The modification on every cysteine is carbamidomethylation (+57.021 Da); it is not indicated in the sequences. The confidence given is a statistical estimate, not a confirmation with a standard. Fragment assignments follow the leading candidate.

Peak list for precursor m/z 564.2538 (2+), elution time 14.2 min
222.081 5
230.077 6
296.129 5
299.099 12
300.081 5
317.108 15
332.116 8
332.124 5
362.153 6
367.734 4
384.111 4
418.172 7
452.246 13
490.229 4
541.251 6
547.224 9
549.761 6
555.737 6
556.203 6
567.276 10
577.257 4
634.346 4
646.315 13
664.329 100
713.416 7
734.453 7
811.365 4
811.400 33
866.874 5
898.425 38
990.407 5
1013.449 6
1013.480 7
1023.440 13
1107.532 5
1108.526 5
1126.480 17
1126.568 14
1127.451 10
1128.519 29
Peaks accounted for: y4+ at 452.25, y5+ +D at 567.28, y6+ +P at 664.33, y7+ +F at 811.40, y8+ +S at 898.43, y9+ +D at 1013.45, b2+ +ND at 230.08, b3+ +S at 317.11, y6-H2O+ at 646.32, b3-H2O+ at 299.10, b3-NH3+ at 300.08, prec-NH3++ at 555.74
Peptide: NDSFPDTGFK - 99%
Modified residues: none
Precursor mass error: -0.0 ppm
Bonds covered: 6 of 9
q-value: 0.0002
From protein: Secretion protein HlyD family protein (Amuc_1382, B2UKT3)
Species: Akkermansia muciniphila
Observed mass: 1126.493 Da
Residues whose order the peaks leave open: T7-K10

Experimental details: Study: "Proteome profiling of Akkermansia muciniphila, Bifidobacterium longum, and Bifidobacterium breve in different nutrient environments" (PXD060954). The sample analysed here came from Akkermansia muciniphila ATCC BAA-835. Recorded for this sample: strain: ATCC BAA-835; treatment: monoculture; medium: BHI base medium; material: cell pellet; time: 24 h. Digestion enzyme: trypsin. These spectra were measured on timsTOF Pro.